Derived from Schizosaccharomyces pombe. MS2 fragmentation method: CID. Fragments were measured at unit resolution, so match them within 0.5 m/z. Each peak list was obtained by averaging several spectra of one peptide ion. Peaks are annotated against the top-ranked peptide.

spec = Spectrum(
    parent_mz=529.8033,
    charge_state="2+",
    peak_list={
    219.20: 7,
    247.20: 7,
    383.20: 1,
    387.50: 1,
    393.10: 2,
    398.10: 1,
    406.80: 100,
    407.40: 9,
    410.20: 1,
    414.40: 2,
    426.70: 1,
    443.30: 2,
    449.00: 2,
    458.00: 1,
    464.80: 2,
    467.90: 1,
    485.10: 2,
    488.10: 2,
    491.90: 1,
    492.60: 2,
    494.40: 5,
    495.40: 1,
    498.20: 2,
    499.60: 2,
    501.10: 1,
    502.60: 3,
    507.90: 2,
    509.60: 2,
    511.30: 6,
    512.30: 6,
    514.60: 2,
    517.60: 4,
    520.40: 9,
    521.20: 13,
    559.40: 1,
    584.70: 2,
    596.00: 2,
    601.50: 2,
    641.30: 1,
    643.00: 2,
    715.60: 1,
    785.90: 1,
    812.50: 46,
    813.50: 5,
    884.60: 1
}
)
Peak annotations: 812.50 = y7 | 406.80 = y7 2+ | 247.20 = b2 | 219.20 = a2 | 521.20 = prec-H2O 2+ | 813.50 = y7 iso1
Best candidate: FVPNVDLVR
Match probability: 0.99
Modified residues: none
Calculated monoisotopic mass: 1057.5920 Da
Cleavages seen: 1 of 8
From protein: NuA4 acetyltransferase complex subunit Tra2 (tra2, Q10064)
Species: Schizosaccharomyces pombe